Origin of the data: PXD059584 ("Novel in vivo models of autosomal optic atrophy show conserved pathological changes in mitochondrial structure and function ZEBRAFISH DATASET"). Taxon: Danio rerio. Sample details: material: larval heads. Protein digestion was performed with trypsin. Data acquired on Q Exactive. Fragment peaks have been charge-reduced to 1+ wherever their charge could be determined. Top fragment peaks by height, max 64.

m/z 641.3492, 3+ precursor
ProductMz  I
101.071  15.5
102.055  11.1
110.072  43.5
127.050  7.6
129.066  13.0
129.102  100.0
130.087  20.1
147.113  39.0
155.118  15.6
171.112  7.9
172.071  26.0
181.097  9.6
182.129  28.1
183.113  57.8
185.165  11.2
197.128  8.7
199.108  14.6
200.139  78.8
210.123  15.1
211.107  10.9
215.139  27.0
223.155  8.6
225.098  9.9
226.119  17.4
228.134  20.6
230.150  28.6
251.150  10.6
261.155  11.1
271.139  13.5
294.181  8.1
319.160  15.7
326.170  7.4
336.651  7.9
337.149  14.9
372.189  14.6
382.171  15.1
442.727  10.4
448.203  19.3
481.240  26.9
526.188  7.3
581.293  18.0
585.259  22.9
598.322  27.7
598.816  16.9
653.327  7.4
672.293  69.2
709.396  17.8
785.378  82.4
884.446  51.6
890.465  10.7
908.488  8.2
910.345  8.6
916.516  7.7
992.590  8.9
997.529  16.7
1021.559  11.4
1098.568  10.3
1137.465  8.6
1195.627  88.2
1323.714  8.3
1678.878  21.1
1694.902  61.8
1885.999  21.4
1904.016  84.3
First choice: QVGNVTKPTIVISHEGDK 99%
Molecular formula: C83H140N24O28 | Calculated monoisotopic mass: 1921.0269 Da | Bonds covered: 12 of 17 | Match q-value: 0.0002 | Species: Danio rerio | Observed mass: 1921.026 Da | Residues the ladder does not order: Q1-V2, G3-T6, G16-D17
Assignments: a1 = 101.071 | imm(E) = 102.055 | imm(H) = 110.072 | y1-H2O = 129.102 | y1-NH3 = 130.087 | y1 = 147.113 | PT-CO internal = 171.112 | GN internal = 172.071 | PT-H2O internal = 181.097 | TI-H2O internal = 197.128 | PT internal = 199.108 | a2 = 200.139 | b2-H2O = 210.123 | b2-NH3 = 211.107 | TI internal = 215.139 | SH internal = 225.098 | b2 = 228.134 | TK internal = 230.150 | VGN internal = 271.139 | y3 = 319.160 | y6(2+) = 336.651 | GNVT internal = 372.189 | b4-NH3 = 382.171 | y8(2+) = 442.727 | y4 = 448.203 | b5-NH3 = 481.240 | y5 = 585.259 | y11(2+) = 598.322 | y6 = 672.293 | b7-H2O = 709.396 | y7 = 785.378 | y8 = 884.446 | b9-NH3 = 908.488 | y9 = 997.529 | b10-NH3 = 1021.559 | y10 = 1098.568 | y11 = 1195.627 | y12 = 1323.714 | y16 = 1694.902